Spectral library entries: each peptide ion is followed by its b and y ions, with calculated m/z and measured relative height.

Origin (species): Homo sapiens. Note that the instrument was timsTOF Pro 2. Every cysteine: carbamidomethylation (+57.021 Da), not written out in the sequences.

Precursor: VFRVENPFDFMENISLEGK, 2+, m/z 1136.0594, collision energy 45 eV
204.134[100.0] <y2>
533.293[54.1] <y5>
631.356[71.9] <b5>
760.420[39.3] <y7>
889.463[78.5] <y8>
1104.547[62.2] <b9>
1167.571[51.9] <y10>

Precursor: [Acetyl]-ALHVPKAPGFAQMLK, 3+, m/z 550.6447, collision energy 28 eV
260.197[7.5] <y2>
295.670[5.3] <y5²⁺>
344.711[20.1] <b6²⁺>
364.198[46.6] <b3>
380.229[24.3] <b7²⁺>
391.237[9.8] <y3>
397.715[4.8] <y7²⁺>
428.756[5.1] <b8²⁺>
446.241[100.0] <y8²⁺>
457.266[6.6] <b9²⁺>
463.266[49.4] <b4>
481.760[19.4] <y9²⁺>
519.296[8.3] <y4>
530.801[8.0] <b10²⁺>
545.807[6.5] <y10²⁺>
560.319[5.9] <b5>
566.319[8.7] <b11²⁺>
590.333[11.7] <y5>
594.334[32.3] <y11²⁺>
630.348[18.0] <b12²⁺>
643.868[31.4] <y12²⁺>
688.414[14.4] <b6>
695.869[11.1] <b13²⁺>
712.398[16.0] <y13²⁺>
737.401[11.3] <y6>
752.411[5.9] <b14²⁺>
759.451[28.9] <b7>
768.940[5.9] <y14²⁺>
794.423[29.2] <y7>
856.504[3.9] <b8>
891.476[38.5] <y8>
962.513[18.8] <y9>
1060.594[2.4] <b10>
1090.608[1.3] <y10>
1131.631[4.1] <b11>
1187.661[6.4] <y11>
1259.690[3.5] <b12>
1286.729[2.4] <y12>
1390.730[3.5] <b13>

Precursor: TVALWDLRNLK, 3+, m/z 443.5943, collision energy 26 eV
260.197[9.2] <y2>
322.216[31.2] <y5²⁺>
374.240[9.7] <y3>
379.730[16.0] <y6²⁺>
385.245[7.2] <b4>
472.769[64.6] <y7²⁺>
529.311[50.3] <y8²⁺>
530.341[10.7] <y4>
564.830[86.0] <y9²⁺>
614.364[14.4] <y10²⁺>
643.425[39.2] <y5>
686.351[6.1] <b6>
758.452[54.8] <y6>
799.435[6.2] <b7>
944.531[100.0] <y7>
1057.615[10.4] <y8>
1128.652[12.0] <y9>

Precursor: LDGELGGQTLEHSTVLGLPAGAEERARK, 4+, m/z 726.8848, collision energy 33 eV
286.140[28.9] <b3>
415.182[100.0] <b4>
627.849[43.3] <y12²⁺>
642.309[70.6] <b7>
659.395[54.0] <y5>
684.391[55.1] <y13²⁺>
733.926[49.7] <y14²⁺>
784.449[48.7] <y15²⁺>
896.495[40.1] <y17²⁺>
916.496[29.4] <y8>
1017.558[53.5] <y19²⁺>
1113.542[12.3] <b11>
1160.622[60.4] <y22²⁺>

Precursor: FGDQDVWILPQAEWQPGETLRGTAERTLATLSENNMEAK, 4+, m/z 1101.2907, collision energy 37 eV
563.210[56.2] <b5>
662.278[14.8] <b6>
848.357[100.0] <b7>
922.393[48.4] <y8>
961.441[56.2] <b8>
1074.526[56.8] <b9>
1103.068[31.0] <y20²⁺>
1370.674[47.1] <b12>

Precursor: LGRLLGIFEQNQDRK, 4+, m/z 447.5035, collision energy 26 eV
327.214[39.9] <b3>
418.241[31.4] <y3>
440.298[35.1] <b4>
459.225[66.0] <y7²⁺>
500.303[54.2] <b9²⁺>
532.760[100.0] <y8²⁺>
546.299[36.7] <y4>
553.382[72.4] <b5>
589.302[59.0] <y9²⁺>
610.404[41.5] <b6>
617.812[45.2] <y10²⁺>
660.342[26.1] <y5>
674.354[68.6] <y11²⁺>
723.488[19.7] <b7>
788.401[40.4] <y6>
870.556[26.6] <b8>
917.444[40.4] <y7>
1064.512[41.0] <y8>

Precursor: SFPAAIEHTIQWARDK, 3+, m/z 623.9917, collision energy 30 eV
235.108[26.3] <b2>
262.140[30.3] <y2>
403.198[8.9] <b4>
418.241[17.1] <y3>
489.278[21.4] <y4>
509.277[37.7] <y8²⁺>
577.807[36.9] <y9²⁺>
587.319[24.4] <b6>
642.328[6.2] <y10²⁺>
675.357[18.7] <y5>
698.870[42.3] <y11²⁺>
734.389[39.8] <y12²⁺>
769.907[65.3] <y13²⁺>
803.416[35.2] <y6>
818.434[100.0] <y14²⁺>
862.431[27.1] <b15²⁺>
916.500[23.6] <y7>
1017.548[19.5] <y8>
1154.607[10.0] <y9>
1283.649[10.6] <y10>
1396.733[7.3] <y11>

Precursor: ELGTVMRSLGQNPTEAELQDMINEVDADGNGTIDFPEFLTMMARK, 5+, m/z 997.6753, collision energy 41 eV
494.268[75.1] <b9²⁺>
500.271[59.8] <b5>
636.332[50.3] <y5>
643.830[52.7] <b12²⁺>
737.380[38.5] <y6>
742.880[62.7] <b14²⁺>
787.413[52.1] <b7>
799.907[66.8] <y13²⁺>
807.401[71.6] <b15²⁺>
842.920[78.7] <b16²⁺>
874.445[100.0] <b8>
907.441[45.6] <b17²⁺>
963.983[58.0] <b18²⁺>
964.474[81.6] <y17²⁺>
987.529[49.1] <b9>
997.532[60.9] <y8>
1021.987[30.8] <y18²⁺>
1057.506[53.3] <y19²⁺>
1085.526[42.6] <b20²⁺>
1115.019[69.8] <y20²⁺>
1151.046[44.4] <b21²⁺>
1164.554[68.7] <y21²⁺>
1172.609[61.5] <b11>
1207.588[56.2] <b22²⁺>
1223.628[35.5] <y10>
1229.075[60.9] <y22²⁺>
1264.610[69.8] <b23²⁺>
1286.096[65.7] <y23²⁺>
1286.652[30.8] <b12>
1329.131[61.5] <b24²⁺>
1465.672[50.3] <y26²⁺>